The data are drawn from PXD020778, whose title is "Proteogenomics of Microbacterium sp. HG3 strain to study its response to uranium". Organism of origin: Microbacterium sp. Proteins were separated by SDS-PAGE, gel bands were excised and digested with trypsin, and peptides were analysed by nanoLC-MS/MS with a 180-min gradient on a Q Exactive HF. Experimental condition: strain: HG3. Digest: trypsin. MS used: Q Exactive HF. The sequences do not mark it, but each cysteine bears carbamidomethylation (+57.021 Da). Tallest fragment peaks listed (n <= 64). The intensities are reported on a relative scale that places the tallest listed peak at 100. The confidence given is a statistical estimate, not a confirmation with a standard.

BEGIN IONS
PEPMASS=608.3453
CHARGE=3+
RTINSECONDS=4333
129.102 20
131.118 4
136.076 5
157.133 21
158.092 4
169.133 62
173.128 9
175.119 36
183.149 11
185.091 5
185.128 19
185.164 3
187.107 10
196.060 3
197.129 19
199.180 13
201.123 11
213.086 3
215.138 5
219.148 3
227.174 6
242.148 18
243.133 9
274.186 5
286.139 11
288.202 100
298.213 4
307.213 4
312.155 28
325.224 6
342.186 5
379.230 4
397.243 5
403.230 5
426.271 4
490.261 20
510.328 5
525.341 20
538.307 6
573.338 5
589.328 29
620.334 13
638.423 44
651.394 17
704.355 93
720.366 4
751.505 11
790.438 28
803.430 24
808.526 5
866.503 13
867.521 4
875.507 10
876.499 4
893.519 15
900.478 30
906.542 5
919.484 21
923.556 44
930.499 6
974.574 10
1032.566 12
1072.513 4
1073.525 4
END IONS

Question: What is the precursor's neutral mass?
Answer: Multiplying (m/z − 1.00728) by 3 gives a neutral mass of 1822.014 Da.

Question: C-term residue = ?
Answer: Arginine, R.

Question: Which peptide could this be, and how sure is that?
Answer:
1) KPVTVLIGDPVDVSDLR	high, 99%

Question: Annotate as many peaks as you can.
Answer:
y_2 288.202
y_6 704.355
PV-CO internal 169.133
b_9 923.556
b_6 638.423
y_1 175.119
y_8 900.478
y_5 589.328
DPV internal 312.155
y_15-H2O++ 790.438
y_7 803.430
b_5 525.341
y_4 490.261
PV internal 197.129
LI-CO internal 199.180
IGD internal 286.139
b_7 751.505
VT internal 201.123
VS internal 187.107
VT-CO internal 173.128
LI internal 227.174
b_3 325.224
b_8 808.526
DP-CO internal 185.091
PVTVL internal 510.328
PVTV internal 397.243
y_3 403.230
y_10 13C 1073.525
y_1-NH3 158.092
b_3-H2O 307.213
y_10 1072.513
b_4 426.271
DP internal 213.086
Probable co-eluting peptide: RANPVLLEPLM(+15.99)AVEVR [z=3] - y_2 274.186, b_3 342.186, b_5 538.307, y_5 573.338, b_6 651.394, y_6 720.366, b_8 893.519